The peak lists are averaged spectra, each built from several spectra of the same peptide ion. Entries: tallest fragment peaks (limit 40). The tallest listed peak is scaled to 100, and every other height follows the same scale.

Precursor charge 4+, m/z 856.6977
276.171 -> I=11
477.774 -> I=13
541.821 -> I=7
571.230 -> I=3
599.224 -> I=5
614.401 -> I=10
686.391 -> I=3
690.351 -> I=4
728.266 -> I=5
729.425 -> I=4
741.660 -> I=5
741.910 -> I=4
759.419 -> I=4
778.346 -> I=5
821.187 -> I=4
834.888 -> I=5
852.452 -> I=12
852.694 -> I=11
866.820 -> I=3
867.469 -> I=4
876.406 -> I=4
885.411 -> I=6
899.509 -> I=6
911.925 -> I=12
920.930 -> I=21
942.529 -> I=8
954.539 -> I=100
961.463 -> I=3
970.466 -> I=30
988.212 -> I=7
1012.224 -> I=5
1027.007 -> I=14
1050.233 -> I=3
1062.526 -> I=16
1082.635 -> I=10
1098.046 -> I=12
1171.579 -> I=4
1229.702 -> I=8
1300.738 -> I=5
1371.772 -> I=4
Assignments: 276.17 internal-FK, 477.77 y8++, 541.82 y9++, 571.23 a6+, 599.22 b6+, 614.40 y5+, 686.39 y12++, 728.27 b7+, 729.43 y6+, 778.35 b14++, 834.89 b15++, 876.41 b16-H2O++, 885.41 b16++, 899.51 y24+++, 911.93 b17-H2O++, 920.93 b17++, 942.53 y25+++, 954.54 y8+, 961.46 b18-H2O++, 970.47 b18++, 988.21 y26+++, 1027.01 b19++, 1050.23 y28+++, 1062.53 b20++, 1082.64 y9+, 1098.05 b21++, 1171.58 b22++, 1229.70 y10+, 1300.74 y11+, 1371.77 y12+
First choice: GSMDAHEVNSLREEITAVLAAFKPQDQVVLR
Probability: 99%
Other possibilities: none
Elemental formula: C148H243N43O48S
Monoisotopic mass: 3422.7616 Da
Share of listed intensity explained: 86%
Bonds covered: 16 of 30
From protein: Probable protease SohB (sohB, P0AG14)
Organism: Escherichia coli

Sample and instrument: Source organism: Escherichia coli. Fragmentation = HCD.